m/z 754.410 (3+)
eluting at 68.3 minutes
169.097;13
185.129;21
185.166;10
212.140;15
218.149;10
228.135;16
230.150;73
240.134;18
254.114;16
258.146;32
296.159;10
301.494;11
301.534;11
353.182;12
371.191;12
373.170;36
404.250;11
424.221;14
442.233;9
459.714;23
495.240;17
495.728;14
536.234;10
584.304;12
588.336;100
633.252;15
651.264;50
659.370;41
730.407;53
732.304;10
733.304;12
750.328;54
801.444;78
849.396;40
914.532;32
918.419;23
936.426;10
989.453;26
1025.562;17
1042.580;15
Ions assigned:
- y2, 218.149
- y4, 404.250
- y6, 588.336
- y7, 659.370
- y8, 730.407
- y9, 801.444
- y10, 914.532
- y11, 1042.580
- b2, 258.146
- b3, 373.170
- b4, 536.234
- b5, 651.264
- b6, 750.328
- b7, 849.396
- b8, 936.426
- y11-NH3, 1025.562
- b2-H2O, 240.134
- b5-H2O, 633.252
- b8-H2O, 918.419
- b9-H2O, 989.453
- a2, 230.150
- int AP, 169.097
- int AL, 185.129
- int VQ, 228.135
- int PSSV, 371.191
Peptide call: (+57.02)-SLDYDVVSALVQLAAAPSSVAK
Est. probability: 0.75
Not ruled out: none

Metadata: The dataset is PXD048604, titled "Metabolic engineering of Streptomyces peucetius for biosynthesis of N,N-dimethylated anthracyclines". Sample from Streptomyces peucetius subsp. caesius. Digestion enzyme: trypsin. The fragmentation method was HCD, and the measurements were made on Q Exactive HF.